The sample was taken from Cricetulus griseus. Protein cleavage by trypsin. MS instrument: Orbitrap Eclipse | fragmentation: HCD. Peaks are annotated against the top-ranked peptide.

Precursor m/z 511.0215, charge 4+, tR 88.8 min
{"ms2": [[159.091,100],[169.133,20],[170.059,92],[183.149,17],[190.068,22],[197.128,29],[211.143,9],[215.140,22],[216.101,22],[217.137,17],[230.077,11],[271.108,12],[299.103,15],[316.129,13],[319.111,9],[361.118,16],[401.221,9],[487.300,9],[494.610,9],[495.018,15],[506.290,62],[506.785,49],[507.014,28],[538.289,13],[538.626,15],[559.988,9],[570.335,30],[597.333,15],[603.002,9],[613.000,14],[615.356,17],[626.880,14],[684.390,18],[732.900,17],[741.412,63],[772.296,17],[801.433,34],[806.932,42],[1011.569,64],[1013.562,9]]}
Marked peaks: 159.09 [immonium W], 183.15 [int PI-CO], 211.14 [int PI], 230.08 [int ND], 316.13 [b2+], 361.12 [int MND], 401.22 [y6++], 487.30 [y4+], 494.61 [y12+++], 506.29 [y8++], 538.29 [y13+++], 538.63 [y13+++ iso1], 570.34 [y9++], 615.36 [y5+], 626.88 [y10++], 684.39 [y11++], 732.90 [y12-NH3++], 741.41 [y12++], 772.30 [b6-NH3+], 801.43 [y6+], 806.93 [y13++], 1011.57 [y8+]
Proposed peptides:
  WELMNDIKPIWQRPSK (prob. 99%)
Chemical formula: C94H145N25O24S
Monoisotopic mass: 2040.0615 Da
Mass error: -2.3 ppm
Cleavages seen: 10 of 15
Protein: Endoplasmin (Hsp90b1, G3HQM6)
Location: 333-348
Measured neutral mass: 2040.057 Da
Stretches of unproven order: W1-E2, P9-I10, R13-K16